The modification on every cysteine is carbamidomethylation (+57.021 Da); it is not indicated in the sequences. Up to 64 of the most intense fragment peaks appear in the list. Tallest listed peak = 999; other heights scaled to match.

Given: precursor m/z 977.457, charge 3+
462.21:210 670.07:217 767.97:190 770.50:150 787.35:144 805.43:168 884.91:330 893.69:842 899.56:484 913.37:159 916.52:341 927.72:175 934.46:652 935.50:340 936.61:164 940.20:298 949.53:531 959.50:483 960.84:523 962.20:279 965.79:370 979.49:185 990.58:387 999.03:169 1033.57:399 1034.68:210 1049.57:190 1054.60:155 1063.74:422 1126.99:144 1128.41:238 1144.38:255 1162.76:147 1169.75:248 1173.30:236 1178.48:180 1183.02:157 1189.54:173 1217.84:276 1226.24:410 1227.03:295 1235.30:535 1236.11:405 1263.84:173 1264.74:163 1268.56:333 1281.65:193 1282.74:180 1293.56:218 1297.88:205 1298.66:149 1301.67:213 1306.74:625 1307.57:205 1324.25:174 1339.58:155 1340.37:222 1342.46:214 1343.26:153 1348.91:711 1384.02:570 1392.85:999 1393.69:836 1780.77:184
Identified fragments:
462.21,y4
805.43,y7
934.46,y8
1033.57,y9
1162.76,y10
1183.02,y20^2
1348.91,y23^2
899.56,y23^3
1281.65,b11
770.50,b13^2
884.91,b15^2
949.53,b16^2
1063.74,b18^2
1128.41,b19^2
1178.48,b20^2
1235.30,b21^2
1306.74,b22^2
1342.46,b23^2
1392.85,b24^2
787.35,y7-18
1339.58,y23-18^2
1169.75,b20-18^2
1226.24,b21-18^2
1054.60,b9 or b18-18^2
935.50,y8 M+1
1034.68,y9 M+1
1282.74,b11 M+1
Best hit: SFPAYYTSHVQEEQTEVEETIE(me)ATK
Certainty: probable
Modified residues: methylation on E22
Theoretical neutral mass: 2929.3505 Da
Bonds covered: 14 of 24
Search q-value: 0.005

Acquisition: Taxonomy: Mus musculus. HA-tagged mu-opioid receptor (HA-MOP) knock-in mice were used to immunoisolate the receptor from brain, to map agonist-induced phosphorylation and to look for peptides of proposed C-terminal splice variants. Mice received saline, morphine, fentanyl or etonitazene, and the HA-MOP gel band of each brain immunoprecipitate was analysed by repeated nanoLC-MS/MS injections. Sample details: material: brain HA immunoprecipitate, HA-MOP gel band; genotype: HA-MOP knock-in (HA-tagged Oprm1); treatment: etonitazene; dose: 30 µg/kg i.p; time: 30 min; extract: anti-HA immunoprecipitation, in-gel tryptic digest. The protease here was trypsin. Peptides were fragmented with CID and the spectra were recorded on LTQ Orbitrap Velos. Low-resolution MS/MS; allow 0.5 m/z on fragment masses.